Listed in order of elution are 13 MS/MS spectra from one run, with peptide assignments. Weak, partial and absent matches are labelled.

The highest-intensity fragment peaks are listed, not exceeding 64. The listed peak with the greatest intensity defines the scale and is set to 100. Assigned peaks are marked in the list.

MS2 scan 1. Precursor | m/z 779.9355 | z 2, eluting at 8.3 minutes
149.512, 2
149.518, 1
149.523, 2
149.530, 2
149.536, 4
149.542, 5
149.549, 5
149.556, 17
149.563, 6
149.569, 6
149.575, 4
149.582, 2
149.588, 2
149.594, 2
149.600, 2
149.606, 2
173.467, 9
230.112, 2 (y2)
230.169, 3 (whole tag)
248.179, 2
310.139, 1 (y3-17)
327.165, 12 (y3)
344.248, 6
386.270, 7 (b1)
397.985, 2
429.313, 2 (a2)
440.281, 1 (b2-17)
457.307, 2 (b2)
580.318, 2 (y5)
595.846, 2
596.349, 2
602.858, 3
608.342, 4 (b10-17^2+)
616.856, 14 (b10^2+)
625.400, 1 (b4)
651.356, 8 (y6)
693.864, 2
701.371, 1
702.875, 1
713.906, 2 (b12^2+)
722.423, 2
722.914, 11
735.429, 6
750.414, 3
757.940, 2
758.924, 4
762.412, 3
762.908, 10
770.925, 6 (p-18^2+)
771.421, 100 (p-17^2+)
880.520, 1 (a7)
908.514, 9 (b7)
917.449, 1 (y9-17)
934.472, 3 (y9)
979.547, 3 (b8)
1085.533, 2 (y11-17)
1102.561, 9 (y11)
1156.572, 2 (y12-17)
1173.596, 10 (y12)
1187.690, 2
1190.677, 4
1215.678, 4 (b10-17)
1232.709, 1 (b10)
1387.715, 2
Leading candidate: [TMT6plex]-RAPAPGEAPRPPN
Estimated probability: 99%

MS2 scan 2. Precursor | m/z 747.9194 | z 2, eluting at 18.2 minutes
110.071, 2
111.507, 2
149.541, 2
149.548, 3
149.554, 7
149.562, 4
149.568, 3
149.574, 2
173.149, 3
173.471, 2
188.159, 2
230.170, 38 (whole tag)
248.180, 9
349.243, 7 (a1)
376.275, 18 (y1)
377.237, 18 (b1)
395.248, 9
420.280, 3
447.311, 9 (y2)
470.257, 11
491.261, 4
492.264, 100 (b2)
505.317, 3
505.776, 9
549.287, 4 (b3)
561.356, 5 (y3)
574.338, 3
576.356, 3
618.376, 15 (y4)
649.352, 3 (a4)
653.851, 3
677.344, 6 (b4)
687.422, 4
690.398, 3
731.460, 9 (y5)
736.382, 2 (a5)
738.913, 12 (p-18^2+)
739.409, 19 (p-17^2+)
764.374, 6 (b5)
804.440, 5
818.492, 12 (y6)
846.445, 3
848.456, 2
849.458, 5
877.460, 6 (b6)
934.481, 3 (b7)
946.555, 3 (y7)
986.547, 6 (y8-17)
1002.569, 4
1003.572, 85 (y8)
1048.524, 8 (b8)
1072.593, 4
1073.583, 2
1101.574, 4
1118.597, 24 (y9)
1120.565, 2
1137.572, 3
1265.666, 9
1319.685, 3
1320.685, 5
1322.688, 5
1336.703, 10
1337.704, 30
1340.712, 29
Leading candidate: [TMT6plex]-FN[Deamidated]GQSLGNAK[TMT6plex]
Estimated probability: 99%

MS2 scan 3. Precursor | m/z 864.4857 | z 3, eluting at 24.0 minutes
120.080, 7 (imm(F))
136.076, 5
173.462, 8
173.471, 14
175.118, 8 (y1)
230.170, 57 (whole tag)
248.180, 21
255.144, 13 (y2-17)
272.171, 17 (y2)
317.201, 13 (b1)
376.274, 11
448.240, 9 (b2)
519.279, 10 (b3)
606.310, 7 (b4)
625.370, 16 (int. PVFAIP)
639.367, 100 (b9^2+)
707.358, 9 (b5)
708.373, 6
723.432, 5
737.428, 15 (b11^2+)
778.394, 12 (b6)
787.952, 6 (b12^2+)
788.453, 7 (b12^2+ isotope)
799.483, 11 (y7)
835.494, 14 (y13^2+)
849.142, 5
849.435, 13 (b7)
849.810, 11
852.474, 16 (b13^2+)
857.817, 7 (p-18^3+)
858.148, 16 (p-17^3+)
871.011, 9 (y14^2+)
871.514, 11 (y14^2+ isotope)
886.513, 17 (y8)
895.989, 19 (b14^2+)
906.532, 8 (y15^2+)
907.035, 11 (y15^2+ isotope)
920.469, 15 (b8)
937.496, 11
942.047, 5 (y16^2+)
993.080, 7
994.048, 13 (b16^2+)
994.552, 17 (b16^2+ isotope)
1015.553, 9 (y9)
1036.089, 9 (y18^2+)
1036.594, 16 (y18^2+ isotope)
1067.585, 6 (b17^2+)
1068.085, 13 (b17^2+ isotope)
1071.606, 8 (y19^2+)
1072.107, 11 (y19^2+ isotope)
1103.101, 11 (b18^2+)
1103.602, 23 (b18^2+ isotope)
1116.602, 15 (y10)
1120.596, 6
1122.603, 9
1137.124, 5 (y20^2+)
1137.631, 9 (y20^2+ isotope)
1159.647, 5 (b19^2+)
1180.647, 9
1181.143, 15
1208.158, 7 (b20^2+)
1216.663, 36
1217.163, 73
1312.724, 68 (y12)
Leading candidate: [TMT6plex]-SMASTAAAK[TMT6plex]PVTESPVFAIPR with an M+2 precursor
Estimated probability: 99%

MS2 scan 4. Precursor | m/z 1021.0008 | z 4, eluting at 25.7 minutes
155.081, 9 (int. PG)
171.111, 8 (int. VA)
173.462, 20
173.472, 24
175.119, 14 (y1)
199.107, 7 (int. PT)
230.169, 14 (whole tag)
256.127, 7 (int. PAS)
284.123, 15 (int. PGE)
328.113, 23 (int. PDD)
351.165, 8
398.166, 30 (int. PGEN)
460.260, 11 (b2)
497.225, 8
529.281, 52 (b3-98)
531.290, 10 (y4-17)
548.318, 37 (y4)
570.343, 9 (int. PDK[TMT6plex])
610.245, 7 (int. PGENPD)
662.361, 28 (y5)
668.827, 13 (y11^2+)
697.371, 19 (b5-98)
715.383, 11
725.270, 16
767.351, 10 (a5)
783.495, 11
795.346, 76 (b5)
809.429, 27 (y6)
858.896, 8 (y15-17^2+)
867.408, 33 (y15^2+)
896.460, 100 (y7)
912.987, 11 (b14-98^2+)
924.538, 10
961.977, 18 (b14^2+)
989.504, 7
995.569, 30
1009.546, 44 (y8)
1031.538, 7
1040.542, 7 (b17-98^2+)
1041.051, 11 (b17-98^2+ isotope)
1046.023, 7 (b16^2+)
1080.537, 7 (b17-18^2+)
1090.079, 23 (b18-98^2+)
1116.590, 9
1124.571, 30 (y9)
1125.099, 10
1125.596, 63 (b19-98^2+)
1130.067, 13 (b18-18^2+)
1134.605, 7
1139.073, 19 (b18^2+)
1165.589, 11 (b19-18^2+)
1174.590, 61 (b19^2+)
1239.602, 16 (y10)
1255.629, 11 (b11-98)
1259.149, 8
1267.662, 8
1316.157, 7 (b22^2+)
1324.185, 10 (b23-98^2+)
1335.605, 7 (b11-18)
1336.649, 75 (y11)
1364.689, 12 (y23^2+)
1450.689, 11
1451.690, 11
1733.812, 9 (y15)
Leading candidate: [TMT6plex]-TES[Phospho]PAPTSTATPDK[TMT6plex]PASVAPGENPDDISFNPYIR
Estimated probability: 98%

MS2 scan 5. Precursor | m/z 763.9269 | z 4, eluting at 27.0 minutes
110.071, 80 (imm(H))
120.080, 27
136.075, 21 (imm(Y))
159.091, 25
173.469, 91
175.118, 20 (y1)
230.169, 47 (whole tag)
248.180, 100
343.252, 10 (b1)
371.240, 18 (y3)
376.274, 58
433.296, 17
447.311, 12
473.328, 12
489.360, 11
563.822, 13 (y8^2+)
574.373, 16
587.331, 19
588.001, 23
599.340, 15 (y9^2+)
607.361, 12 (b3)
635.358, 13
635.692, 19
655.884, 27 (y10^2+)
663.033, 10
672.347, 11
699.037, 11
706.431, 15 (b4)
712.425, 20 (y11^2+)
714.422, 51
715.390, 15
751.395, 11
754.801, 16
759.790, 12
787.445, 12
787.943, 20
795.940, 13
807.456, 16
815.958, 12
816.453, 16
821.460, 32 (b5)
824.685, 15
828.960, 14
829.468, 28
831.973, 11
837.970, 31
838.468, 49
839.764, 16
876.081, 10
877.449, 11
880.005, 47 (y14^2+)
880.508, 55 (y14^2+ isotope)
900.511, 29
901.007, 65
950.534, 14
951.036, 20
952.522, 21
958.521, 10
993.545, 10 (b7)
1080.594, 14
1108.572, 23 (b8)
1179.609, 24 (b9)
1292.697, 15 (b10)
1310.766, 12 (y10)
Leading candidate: [TMT6plex]-LTYVDTADALPTHILAAPDK[TMT6plex]DVPR with an M+2 precursor
Estimated probability: 99%

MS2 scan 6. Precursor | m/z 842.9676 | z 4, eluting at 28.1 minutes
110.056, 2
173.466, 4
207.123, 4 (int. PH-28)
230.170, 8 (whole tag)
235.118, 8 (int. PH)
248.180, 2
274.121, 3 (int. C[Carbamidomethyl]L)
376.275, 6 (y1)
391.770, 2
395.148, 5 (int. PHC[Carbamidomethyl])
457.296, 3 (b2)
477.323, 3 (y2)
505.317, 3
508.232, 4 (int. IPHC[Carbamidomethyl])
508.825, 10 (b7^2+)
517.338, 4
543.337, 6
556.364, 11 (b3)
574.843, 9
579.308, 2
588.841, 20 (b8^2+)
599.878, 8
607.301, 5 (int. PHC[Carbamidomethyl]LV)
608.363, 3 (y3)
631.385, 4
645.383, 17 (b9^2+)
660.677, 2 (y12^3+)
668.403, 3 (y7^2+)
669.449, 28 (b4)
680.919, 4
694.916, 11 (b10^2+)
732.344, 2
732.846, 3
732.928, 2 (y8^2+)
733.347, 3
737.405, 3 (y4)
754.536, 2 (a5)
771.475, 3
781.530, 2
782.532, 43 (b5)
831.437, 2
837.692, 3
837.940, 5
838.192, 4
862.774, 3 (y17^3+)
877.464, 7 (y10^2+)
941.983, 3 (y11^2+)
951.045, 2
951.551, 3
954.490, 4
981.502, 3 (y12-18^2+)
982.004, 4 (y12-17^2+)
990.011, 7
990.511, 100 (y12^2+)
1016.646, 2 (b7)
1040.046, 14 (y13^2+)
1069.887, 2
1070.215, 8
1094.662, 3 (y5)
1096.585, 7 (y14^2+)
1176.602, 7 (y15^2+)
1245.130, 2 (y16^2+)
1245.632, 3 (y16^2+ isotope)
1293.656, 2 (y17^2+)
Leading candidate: [TMT6plex]-NLVIIPHC[Carbamidomethyl]LVPEC[Carbamidomethyl]EEQIK[TMT6plex]EMTK[TMT6plex] with an M+1 precursor
Estimated probability: 99%

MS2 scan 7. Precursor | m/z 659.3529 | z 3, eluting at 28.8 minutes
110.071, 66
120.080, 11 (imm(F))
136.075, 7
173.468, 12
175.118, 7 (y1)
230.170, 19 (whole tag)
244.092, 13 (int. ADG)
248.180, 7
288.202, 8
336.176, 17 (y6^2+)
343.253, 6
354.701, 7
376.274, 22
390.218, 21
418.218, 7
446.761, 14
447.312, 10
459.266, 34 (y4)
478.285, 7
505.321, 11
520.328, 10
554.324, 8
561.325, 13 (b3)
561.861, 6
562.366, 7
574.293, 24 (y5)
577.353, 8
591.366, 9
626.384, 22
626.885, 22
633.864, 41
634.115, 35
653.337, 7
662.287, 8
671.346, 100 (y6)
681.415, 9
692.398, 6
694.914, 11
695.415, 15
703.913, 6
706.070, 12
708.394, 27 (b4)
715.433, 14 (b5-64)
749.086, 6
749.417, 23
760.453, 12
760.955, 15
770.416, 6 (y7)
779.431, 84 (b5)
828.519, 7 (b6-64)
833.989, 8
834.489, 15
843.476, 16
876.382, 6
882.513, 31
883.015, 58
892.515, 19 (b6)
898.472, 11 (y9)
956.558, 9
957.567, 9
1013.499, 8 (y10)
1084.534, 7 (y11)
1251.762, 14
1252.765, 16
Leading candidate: [TMT6plex]-M[Oxidation]LAFAIADGAVPN[Deamidated]NIGR
Estimated probability: 98%

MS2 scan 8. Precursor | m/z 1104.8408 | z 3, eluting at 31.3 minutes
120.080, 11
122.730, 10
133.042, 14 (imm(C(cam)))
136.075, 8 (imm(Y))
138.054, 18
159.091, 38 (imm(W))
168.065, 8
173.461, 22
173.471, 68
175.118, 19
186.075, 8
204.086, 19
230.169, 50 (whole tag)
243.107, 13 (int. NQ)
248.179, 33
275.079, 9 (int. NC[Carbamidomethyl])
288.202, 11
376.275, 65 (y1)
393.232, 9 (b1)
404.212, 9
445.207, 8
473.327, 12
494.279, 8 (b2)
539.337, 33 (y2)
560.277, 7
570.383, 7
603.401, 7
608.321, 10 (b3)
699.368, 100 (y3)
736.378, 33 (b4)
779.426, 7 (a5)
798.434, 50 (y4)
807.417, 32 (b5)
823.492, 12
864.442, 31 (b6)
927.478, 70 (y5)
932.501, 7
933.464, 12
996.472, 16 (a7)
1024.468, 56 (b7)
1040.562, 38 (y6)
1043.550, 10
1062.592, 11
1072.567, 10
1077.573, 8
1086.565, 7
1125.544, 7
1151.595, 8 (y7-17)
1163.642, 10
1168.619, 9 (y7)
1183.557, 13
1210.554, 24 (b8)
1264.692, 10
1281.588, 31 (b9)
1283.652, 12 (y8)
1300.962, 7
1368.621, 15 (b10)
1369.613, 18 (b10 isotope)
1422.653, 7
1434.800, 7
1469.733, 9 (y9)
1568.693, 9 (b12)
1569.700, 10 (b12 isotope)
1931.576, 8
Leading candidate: [TMT6plex]-YTNQAGC[Carbamidomethyl]WASAENC[Carbamidomethyl]WN[Deamidated]QLEVC[Carbamidomethyl]YK[TMT6plex] with an M+1 precursor
Estimated probability: 70%
Alternative assignments: [TMT6plex]-YTNQAGC[Carbamidomethyl]WASAENC[Carbamidomethyl]WNQLEVC[Carbamidomethyl]YK[TMT6plex] with an M+2 precursor (confidence 20%)

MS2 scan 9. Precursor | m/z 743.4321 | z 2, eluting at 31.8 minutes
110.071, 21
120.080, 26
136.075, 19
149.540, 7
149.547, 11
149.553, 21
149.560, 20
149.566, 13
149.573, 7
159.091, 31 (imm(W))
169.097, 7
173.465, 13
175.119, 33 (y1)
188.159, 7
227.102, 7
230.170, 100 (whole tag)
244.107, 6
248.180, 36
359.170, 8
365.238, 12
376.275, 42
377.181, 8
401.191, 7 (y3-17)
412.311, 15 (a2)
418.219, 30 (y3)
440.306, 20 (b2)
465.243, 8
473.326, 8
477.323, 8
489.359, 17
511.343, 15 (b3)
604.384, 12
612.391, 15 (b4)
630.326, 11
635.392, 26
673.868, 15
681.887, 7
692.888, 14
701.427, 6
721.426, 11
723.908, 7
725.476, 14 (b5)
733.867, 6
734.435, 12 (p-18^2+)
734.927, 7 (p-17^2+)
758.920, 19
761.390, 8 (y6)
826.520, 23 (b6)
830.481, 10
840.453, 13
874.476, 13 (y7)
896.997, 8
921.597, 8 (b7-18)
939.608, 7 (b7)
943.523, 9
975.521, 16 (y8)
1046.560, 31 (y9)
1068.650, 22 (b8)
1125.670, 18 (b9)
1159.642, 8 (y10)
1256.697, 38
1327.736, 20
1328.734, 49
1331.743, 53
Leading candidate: [TMT6plex]-PIATLTLEGWR
Estimated probability: 99%

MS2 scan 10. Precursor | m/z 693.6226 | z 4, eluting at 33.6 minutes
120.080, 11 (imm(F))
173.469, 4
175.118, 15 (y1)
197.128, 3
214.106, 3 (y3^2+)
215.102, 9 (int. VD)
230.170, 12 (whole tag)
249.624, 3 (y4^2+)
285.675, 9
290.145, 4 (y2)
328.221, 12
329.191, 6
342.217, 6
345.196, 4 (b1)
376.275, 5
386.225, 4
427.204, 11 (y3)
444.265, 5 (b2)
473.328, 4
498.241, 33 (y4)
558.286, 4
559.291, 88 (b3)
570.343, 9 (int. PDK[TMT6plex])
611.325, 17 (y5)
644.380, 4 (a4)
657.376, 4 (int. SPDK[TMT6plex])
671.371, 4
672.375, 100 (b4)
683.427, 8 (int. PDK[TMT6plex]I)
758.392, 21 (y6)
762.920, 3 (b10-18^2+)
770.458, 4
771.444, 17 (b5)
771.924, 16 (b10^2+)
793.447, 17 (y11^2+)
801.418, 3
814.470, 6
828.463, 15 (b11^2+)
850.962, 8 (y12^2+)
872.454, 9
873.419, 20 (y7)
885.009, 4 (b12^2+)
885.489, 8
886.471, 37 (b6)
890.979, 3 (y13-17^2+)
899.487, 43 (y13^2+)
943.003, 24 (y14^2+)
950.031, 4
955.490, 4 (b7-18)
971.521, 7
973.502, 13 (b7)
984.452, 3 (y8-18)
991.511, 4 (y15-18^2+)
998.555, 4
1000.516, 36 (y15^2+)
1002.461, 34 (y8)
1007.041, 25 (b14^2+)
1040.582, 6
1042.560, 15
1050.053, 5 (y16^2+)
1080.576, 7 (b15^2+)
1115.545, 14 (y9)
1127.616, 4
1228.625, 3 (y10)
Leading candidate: [TMT6plex]-DVDIVDSPDK[TMT6plex]IIEDFIAHDR with an M+1 precursor
Estimated probability: 99%

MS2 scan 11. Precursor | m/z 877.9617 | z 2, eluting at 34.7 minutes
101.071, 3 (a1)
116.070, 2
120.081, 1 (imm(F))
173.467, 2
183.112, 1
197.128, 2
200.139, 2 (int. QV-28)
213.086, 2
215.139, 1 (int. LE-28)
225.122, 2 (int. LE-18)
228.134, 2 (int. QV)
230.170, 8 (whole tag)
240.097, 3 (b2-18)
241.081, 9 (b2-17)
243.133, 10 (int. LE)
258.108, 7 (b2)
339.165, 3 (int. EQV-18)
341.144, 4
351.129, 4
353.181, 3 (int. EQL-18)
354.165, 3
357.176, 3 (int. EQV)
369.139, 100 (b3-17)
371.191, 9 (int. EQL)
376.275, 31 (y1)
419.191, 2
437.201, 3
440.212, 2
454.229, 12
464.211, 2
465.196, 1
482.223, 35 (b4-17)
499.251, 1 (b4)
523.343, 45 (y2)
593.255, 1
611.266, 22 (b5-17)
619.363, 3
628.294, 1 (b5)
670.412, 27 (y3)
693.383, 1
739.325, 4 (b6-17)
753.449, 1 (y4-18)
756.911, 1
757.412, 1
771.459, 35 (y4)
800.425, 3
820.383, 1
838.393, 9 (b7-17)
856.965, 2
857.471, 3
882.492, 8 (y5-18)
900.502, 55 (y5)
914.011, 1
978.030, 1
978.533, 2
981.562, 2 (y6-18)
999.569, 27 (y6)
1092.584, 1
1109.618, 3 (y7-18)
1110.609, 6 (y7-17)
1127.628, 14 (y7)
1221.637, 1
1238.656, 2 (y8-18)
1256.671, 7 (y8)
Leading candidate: QEQLEQVETFFK[TMT6plex]
Estimated probability: 80%
Alternative assignments: QELQEQVETFFK[TMT6plex] (confidence 15%)

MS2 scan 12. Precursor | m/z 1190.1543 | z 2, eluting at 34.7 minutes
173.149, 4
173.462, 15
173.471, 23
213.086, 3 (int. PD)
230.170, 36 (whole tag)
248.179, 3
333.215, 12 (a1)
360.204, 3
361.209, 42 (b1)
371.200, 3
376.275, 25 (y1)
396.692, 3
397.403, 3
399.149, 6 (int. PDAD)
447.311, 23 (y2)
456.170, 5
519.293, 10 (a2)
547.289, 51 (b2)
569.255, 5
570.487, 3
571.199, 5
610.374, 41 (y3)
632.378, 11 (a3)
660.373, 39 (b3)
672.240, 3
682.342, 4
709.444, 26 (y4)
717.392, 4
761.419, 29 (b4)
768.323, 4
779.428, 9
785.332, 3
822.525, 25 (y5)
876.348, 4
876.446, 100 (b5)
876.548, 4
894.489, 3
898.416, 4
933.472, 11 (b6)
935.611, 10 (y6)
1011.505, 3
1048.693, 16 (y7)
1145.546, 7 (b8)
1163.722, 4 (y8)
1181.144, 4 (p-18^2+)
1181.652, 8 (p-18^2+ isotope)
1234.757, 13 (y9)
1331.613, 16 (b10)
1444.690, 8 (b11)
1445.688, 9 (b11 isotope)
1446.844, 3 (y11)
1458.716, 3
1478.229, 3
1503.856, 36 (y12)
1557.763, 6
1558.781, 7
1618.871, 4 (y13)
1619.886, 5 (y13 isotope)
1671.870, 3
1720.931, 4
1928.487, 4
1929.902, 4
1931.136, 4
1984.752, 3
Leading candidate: [TMT6plex]-MWITN[Deamidated]GPDADLIIVYAK[TMT6plex]
Estimated probability: 99%

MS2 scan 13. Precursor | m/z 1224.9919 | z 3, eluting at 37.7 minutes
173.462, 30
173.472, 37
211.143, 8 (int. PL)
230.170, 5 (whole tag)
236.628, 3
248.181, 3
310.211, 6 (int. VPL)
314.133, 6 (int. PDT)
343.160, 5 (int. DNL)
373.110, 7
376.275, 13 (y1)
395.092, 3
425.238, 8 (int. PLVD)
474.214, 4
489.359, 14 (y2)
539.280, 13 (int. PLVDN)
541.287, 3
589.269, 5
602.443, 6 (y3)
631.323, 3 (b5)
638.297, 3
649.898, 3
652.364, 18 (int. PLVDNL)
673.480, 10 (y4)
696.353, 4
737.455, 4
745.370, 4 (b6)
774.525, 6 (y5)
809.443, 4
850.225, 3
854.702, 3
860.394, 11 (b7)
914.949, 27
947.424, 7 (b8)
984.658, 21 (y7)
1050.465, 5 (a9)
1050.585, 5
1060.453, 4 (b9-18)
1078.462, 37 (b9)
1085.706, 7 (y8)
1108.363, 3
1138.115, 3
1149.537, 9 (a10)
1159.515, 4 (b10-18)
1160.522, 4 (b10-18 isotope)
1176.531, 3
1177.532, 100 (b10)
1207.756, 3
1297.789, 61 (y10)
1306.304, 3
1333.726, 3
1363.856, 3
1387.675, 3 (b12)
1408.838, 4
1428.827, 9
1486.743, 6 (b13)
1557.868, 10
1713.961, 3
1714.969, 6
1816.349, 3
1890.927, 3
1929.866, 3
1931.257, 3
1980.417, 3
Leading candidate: [TMT6plex]-GESGANDSMVPLVDNLLGVEM[Oxidation]PDTPLTAILK[TMT6plex] with an M+2 precursor
Estimated probability: 90%

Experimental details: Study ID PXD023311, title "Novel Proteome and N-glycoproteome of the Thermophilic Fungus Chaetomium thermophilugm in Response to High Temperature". The sample was obtained from Thermochaetoides thermophila. Experimental condition: strain: CGMCC 3.17990; material: mycelium; medium: CCM medium; time: 3 days growth; temperature: 30, 50 and 55 °C mixed in one TMT set; fraction: 6. Proteolysis was carried out with trypsin. Tandem mass spectra were obtained on Q Exactive Plus by means of HCD fragmentation.